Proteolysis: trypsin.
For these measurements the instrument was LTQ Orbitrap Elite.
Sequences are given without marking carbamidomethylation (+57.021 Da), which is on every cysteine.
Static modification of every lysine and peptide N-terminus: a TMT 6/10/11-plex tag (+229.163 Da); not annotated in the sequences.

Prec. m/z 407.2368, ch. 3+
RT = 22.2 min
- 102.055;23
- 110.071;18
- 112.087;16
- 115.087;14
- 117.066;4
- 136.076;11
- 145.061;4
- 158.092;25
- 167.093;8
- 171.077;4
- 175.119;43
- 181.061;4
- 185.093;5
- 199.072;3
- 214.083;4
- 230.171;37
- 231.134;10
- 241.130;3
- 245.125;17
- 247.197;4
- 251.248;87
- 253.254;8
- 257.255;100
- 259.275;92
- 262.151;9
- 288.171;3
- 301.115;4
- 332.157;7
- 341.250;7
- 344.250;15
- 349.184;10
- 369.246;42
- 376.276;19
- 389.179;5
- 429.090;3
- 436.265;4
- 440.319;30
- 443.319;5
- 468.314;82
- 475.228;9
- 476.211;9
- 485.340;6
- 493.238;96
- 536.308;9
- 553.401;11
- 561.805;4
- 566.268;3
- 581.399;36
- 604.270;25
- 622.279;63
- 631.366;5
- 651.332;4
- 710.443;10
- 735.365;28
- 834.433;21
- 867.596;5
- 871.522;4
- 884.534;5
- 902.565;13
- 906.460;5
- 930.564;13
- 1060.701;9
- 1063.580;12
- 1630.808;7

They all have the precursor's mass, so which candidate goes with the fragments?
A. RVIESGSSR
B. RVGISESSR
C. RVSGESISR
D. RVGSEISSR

A
b and y ions matched to peaks: 10 for A, 8 for B, 5 for C and 8 for D.

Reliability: 99%
Peak labels:
y1	175.119
y2	262.151
y3	349.184
y5	493.238
y6	622.279
y7	735.365
y8	834.433
b2	485.340
b6	871.522
b6++	436.265
y1-NH3	158.092
y2-NH3	245.125
y3-NH3	332.157
y4-NH3	389.179
y5-H2O	475.228
y5-NH3	476.211
y6-H2O	604.270
b2-NH3	468.314
b3-NH3	581.399
b4-NH3	710.443
SG-CO internal	117.066
SG internal	145.061
imm. E	102.055
imm. R-NH3	112.087
intact tag	230.171